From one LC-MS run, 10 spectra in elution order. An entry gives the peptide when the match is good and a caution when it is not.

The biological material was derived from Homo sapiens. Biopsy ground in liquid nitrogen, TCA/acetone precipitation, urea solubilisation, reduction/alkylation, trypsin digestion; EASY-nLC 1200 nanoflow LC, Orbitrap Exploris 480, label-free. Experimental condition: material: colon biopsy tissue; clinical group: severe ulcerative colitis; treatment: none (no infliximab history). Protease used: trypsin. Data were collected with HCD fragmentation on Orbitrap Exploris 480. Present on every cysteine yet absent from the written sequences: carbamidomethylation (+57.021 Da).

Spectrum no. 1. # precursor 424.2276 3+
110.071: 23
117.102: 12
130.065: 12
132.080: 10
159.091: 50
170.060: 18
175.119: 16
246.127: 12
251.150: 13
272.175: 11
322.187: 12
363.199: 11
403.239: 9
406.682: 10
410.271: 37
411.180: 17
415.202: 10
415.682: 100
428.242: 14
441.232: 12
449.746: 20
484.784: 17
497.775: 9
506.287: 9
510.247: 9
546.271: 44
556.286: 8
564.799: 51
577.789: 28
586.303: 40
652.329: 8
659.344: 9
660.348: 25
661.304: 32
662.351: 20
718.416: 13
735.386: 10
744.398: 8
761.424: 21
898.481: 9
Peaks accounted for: 175.119 is y1+ +R; 363.199 is y3+ +ST; 662.351 is y5+ +QK[+43.0058]; 761.424 is y6+ +V; 898.481 is y7+ +H; 449.746 is y7++; 506.287 is y8++ +L; 586.303 is y9++ +C; 510.247 is b4+; 744.398 is y6-NH3+; 441.232 is y7-NH3++; 497.775 is y8-NH3++; 577.789 is y9-NH3++; 411.180 is int CLH; 110.071 is imm(H)
Peptide matches:
* VCLHVQK[+43.0058]STR, probability 85%
Backbone bonds with an ion: 7 of 9 | Residues whose order the peaks leave open: Q6-K7, S8-T9

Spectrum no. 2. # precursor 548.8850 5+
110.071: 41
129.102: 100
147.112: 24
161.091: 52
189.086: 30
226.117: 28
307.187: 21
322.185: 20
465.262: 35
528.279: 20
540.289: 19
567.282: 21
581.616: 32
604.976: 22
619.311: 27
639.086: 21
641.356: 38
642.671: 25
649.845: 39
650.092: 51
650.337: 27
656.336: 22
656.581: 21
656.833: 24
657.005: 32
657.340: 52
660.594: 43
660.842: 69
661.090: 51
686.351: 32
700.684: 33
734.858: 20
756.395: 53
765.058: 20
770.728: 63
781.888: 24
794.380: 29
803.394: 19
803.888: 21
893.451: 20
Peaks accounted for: none
Peptide matches: unknown

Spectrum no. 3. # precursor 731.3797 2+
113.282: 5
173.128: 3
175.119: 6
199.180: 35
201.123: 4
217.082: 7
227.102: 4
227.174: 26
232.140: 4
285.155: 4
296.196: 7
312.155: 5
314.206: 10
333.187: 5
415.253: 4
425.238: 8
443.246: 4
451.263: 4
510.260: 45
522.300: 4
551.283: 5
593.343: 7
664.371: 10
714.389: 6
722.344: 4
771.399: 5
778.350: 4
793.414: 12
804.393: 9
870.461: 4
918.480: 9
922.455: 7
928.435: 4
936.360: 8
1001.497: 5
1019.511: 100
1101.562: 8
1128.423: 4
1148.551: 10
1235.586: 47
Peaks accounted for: 175.119 is y1+ +R; 451.263 is y3+ +LY; 522.300 is y4+ +A; 593.343 is y5+ +A; 664.371 is y6+ +A; 793.414 is y7+ +E; 922.455 is y8+ +E; 1019.511 is y9+ +P; 510.260 is y9++; 1148.551 is y10+ +E; 1235.586 is y11+ +S; 227.174 is b2+ +LL; 314.206 is b3+ +S; 443.246 is b4+ +E; 1001.497 is y9-H2O+; 296.196 is b3-H2O+; 425.238 is b4-H2O+; 199.180 is a2+; 415.253 is a4+; 173.128 is int LS-CO; 201.123 is int LS; 217.082 is int SE; 227.102 is int EP
Peptide matches:
* LLSEPEEAAALYR, probability 99%
Backbone bonds with an ion: 10 of 12 | Residues whose order the peaks leave open: L11-Y12

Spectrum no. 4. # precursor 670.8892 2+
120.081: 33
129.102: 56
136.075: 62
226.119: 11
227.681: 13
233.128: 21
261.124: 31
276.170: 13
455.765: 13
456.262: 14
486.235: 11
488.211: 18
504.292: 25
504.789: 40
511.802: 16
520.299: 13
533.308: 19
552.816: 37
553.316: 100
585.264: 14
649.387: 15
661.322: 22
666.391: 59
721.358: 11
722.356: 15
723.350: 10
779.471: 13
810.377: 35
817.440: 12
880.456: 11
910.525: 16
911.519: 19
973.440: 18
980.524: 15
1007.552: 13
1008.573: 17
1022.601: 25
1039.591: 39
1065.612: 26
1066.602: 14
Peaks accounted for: none
Peptide matches: no peptide assigned

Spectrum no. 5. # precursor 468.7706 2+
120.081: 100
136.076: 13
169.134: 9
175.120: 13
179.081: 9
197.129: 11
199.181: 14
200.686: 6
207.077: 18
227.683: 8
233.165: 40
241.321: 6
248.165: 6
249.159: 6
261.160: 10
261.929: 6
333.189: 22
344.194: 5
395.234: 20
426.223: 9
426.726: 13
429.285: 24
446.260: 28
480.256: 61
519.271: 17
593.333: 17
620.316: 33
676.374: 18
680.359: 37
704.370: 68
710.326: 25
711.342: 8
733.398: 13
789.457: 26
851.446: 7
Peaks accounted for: 175.120 is y1+ +R; 333.189 is y3+ +GT; 480.256 is y4+ +F; 593.333 is y5+ +I; 676.374 is y6+ +T[-18.0106]; 789.457 is y7+ +I; 395.234 is y7++; 261.160 is b2+ +FI; 344.194 is b3+ +T[-18.0106]; 233.165 is a2+; 169.134 is int IT[-18.0106]-CO; 197.129 is int IT[-18.0106]; 120.081 is imm(F)
Peptide matches:
* FIT[-18.0106]IFGTR, probability 90%
Backbone bonds with an ion: 6 of 7 | Residues whose order the peaks leave open: G6-T7

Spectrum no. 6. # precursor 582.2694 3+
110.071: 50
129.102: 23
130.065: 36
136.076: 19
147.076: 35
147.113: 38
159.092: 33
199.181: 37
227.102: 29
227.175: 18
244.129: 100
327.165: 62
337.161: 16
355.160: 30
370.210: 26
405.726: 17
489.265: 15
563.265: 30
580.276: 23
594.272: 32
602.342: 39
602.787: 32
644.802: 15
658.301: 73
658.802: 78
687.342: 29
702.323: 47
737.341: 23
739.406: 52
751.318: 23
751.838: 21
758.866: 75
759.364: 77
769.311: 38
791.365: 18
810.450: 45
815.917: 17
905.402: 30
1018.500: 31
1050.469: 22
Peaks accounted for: 147.076 is y1+ +Q; 244.129 is y2+ +P; 769.311 is b6+; 1050.469 is b9+ +PIA; 594.272 is b10++ +H; 658.301 is b11++ +Q; 227.102 is y2-NH3+; 337.161 is int AHQ; 110.071 is imm(H); 159.092 is imm(W); 658.802 is b11++ M+1
Peptide matches:
* DGWHSWPIAHQWPQ, probability 90%
Backbone bonds with an ion: 6 of 13 | Residues whose order the peaks leave open: D1-W6, P7-A9

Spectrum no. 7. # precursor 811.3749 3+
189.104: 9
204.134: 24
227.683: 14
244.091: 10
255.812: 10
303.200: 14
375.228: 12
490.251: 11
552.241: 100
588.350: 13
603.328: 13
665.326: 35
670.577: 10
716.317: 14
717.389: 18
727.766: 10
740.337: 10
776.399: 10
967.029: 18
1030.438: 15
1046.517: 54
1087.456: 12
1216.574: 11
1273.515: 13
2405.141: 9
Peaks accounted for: 204.134 is y2+ +GK; 303.200 is y3+ +V; 588.350 is y5+ +WV; 717.389 is y6+ +E; 1046.517 is y9+ +DDV; 716.317 is b7+; 1030.438 is b11+; 1087.456 is b12+ +G; 1273.515 is b14+ +EG; 244.091 is int GEG
Peptide matches:
* GPFGHGYGEGAGEGIDDVEWVVGK, probability 90%
Backbone bonds with an ion: 9 of 23 | Residues whose order the peaks leave open: G1-Y7, G8-A11, E13-G14, D16-V18, W20-V21, G23-K24

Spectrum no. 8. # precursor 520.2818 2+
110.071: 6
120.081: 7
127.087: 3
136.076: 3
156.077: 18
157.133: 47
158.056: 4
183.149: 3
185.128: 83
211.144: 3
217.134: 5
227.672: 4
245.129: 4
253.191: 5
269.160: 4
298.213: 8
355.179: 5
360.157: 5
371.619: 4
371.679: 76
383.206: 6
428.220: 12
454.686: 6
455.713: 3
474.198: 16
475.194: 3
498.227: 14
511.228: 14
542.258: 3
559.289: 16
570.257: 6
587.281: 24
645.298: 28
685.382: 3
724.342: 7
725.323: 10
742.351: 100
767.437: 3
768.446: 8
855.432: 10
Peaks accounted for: 156.077 is y1+ +H; 269.160 is y2+ +L; 383.206 is y3+ +N; 498.227 is y4+ +D; 645.298 is y5+ +F; 742.351 is y6+ +P; 371.679 is y6++; 855.432 is y7+ +L; 428.220 is y7++; 185.128 is b2+ +AL; 298.213 is b3+ +L; 724.342 is y6-H2O+; 725.323 is y6-NH3+; 157.133 is a2+; 183.149 is int LP-CO; 211.144 is int LP; 217.134 is int PF-CO; 245.129 is int PF; 360.157 is int PFD; 474.198 is int PFDN; 587.281 is int PFDNL; 110.071 is imm(H); 120.081 is imm(F)
Peptide matches:
* ALLPFDNLH, probability 99%
Backbone bonds with an ion: 7 of 8 | Residues whose order the peaks leave open: A1-L2

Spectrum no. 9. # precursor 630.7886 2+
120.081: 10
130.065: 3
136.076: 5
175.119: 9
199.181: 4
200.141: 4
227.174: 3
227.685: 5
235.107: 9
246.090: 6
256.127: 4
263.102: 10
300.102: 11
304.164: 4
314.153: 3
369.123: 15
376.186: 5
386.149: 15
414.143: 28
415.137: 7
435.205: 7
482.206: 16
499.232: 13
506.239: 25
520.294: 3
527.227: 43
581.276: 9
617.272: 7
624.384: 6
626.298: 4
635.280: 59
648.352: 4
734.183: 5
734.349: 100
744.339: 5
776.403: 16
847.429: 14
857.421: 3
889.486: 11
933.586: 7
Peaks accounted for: 175.119 is y1+ +R; 304.164 is y2+ +E; 435.205 is y3+ +M; 506.239 is y4+ +A; 635.280 is y5+ +E; 734.349 is y6+ +V; 847.429 is y7+ +I; 300.102 is b3+ +[-18.0106]-EGM; 414.143 is b4+ +N; 527.227 is b5+ +I; 626.298 is b6+ +V; 617.272 is y5-H2O+; 386.149 is a4+; 499.232 is a5+; 246.090 is int MN
Peptide matches:
* [-18.0106]-EGMNIVEAMER, probability 75%

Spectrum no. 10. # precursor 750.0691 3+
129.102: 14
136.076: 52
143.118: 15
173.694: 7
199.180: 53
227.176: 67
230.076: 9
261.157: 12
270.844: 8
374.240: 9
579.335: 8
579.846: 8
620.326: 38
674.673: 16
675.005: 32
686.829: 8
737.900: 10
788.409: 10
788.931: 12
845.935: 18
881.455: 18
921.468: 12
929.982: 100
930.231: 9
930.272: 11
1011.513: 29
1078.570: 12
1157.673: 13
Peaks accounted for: 261.157 is y2+ +NK; 374.240 is y3+ +L; 737.900 is y13++; 845.935 is y15++ +DT; 881.455 is y16++ +A; 929.982 is y17++ +P; 620.326 is y17+++; 1011.513 is y18++ +Y; 674.673 is y18+++; 227.176 is b2+ +LL; 129.102 is y1-H2O+; 921.468 is y17-NH3++; 199.180 is a2+; 136.076 is imm(Y); 675.005 is y18+++ M+1
Peptide matches:
* LLYPADTPVGNDQLLEILNK, carrying a sodium ion in place of a proton (+21.982 Da) at an undetermined site, probability 40%